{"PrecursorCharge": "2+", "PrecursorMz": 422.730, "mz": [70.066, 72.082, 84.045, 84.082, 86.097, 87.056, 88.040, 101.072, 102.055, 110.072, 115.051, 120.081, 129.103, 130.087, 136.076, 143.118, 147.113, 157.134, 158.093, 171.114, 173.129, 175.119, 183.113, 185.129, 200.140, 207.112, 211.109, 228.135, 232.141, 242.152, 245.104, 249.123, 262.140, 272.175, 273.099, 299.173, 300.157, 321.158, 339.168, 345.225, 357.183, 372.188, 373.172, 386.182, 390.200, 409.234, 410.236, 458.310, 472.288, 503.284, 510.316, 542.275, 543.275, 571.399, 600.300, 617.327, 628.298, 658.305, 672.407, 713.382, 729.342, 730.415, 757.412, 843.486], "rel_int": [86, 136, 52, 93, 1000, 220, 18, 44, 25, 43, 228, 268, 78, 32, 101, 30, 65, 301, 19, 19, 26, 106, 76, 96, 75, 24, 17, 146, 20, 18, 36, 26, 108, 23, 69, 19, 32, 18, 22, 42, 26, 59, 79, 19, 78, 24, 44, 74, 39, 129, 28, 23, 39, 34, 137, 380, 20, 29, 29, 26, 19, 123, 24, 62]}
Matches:
1. [+43.0058]-ALNLQDK (prob. 80%)
Assignments:
- 86.097: immonium L/I
- 617.327: y5
- 115.051: b1
- 87.056: a1
- 228.135: b2
- 600.300: y5-NH3
- 503.284: y4
- 730.415: y6
- 262.140: y2
- 84.082: immonium K-NH3
- 373.172: y3-NH3
- 390.200: y3
- 129.103: y1-H2O
- 200.140: a2
- 147.113: y1
- 372.188: y3-H2O
- 84.045: immonium Q-NH3
- 101.072: immonium Q
- 130.087: y1-NH3
- 713.382: y6-NH3
- 242.152: internal LQ
- 88.040: immonium D

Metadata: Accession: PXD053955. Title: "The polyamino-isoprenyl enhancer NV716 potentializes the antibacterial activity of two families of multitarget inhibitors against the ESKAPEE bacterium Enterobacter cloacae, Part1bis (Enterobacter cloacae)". The sample comes from Enterobacter cloacae. Conditions of this sample: strain: ATCC 23355; material: cell lysate; extract: streptavidin enrichment of click-labelled proteins. Digestion: trypsin. Which instrument? Q Exactive Plus. Multiply charged fragments may be listed at their singly charged m/z, since the data were charge-deconvoluted.